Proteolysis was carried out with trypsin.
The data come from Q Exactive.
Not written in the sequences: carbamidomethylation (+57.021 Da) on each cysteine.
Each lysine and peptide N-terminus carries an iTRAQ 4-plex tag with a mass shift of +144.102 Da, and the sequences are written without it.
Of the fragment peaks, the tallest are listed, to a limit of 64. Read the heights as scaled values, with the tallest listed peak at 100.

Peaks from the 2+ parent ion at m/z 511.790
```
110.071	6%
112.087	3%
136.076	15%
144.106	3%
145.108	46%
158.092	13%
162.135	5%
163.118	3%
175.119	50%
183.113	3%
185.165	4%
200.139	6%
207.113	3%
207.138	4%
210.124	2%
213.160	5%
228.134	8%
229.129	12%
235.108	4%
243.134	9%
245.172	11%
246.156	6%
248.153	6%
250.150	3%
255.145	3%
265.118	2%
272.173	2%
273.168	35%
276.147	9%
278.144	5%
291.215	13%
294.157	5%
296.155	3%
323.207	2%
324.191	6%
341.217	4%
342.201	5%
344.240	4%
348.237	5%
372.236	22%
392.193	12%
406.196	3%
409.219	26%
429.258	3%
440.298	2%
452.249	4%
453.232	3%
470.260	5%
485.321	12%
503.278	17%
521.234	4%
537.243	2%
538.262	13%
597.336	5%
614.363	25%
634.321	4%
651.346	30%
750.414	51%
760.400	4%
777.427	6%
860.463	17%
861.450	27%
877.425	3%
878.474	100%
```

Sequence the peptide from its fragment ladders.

Precursor m/z 511.790 at 2+ works out to 1021.565 Da neutral mass.

The y-ion series, read from the C-terminus, with a start of 19.018 (water plus a proton):
y1 175.119: +156.101 = R
y2 246.156: +71.037 = A
y3 409.219: +163.063 = Y
y4 538.262: +129.043 = E
y5 651.346: +113.084 = L/I
y6 750.414: +99.068 = V
Step from the final y ion to the whole peptide (MH+): 272.16 = Q with the terminal +144.10

Reading the b ions from the N-terminus, with a proton (1.007) as the start:
b1 273.168: +272.161 = Q with the terminal +144.10
b2 372.236: +99.068 = V
b3 485.321: +113.085 = L/I
b4 614.363: +129.042 = E
b5 777.427: +163.064 = Y
From the final b ion to the whole peptide (MH+ minus water): 227.14 = perhaps A + R, or L/I + N, or Q + V (order unknown)

The match is QVIEYAR (calculated mass 1021.568 Da). The masses do not tell L from I, so that choice is not read from the ladders.

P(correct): 99%
Identified fragments:
- y1, 175.119
- y2, 246.156
- y3, 409.219
- y4, 538.262
- y5, 651.346
- y6, 750.414
- b1, 273.168
- b2, 372.236
- b3, 485.321
- b4, 614.363
- b5, 777.427
- y1-NH3, 158.092
- y2-NH3, 229.129
- y3-NH3, 392.193
- y4-NH3, 521.234
- y5-NH3, 634.321
- b4-NH3, 597.336
- b5-NH3, 760.400
- a1, 245.172
- a2, 344.240
- parent-NH3++, 503.278
- int. VI-CO, 185.165
- int. YA-CO, 207.113
- int. VI, 213.160
- int. YA, 235.108
- int. IE, 243.134
- int. VIE-H2O, 324.191
- int. VIE, 342.201
- int. IEY, 406.196
- imm. R-NH3, 112.087
- imm. Y, 136.076
- whole tag, 145.108